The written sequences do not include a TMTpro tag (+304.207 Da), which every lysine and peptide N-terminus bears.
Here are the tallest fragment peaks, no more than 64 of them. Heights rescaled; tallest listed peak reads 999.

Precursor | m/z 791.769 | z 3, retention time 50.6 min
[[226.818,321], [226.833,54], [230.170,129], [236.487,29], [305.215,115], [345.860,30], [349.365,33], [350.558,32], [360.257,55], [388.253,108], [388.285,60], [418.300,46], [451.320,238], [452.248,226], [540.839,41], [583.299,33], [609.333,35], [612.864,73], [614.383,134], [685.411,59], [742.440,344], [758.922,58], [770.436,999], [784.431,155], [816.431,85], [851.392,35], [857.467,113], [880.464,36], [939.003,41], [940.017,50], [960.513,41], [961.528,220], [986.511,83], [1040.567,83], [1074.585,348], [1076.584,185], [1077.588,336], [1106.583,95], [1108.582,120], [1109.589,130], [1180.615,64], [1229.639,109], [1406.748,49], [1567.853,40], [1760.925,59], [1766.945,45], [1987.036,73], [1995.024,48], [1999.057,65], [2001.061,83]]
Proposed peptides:
1. M[+15.9949]PYKGSVEN[+0.9840]GAYK (prob. 99%)
Modified residues: oxidation on M1 and deamidation on N9
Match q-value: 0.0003
Precursor neutral mass: 2372.285 Da
Order not fixed by the main ion series: P2-K4, G5-V7
Peak annotations:
m/z 451.320: y1
m/z 614.383: y2
m/z 685.411: y3
m/z 742.440: y4
m/z 857.467: y5
m/z 986.511: y6
m/z 1229.639: y9
m/z 961.528: y12++
m/z 452.248: b1
m/z 758.922: b8++
m/z 816.431: b9++
m/z 880.464: b11++
m/z 1567.853: b9-CH4SO
m/z 770.436: p-CH4SO+++
m/z 305.215: tag ion

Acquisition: Digestion: trypsin. The data come from Orbitrap Fusion Lumos.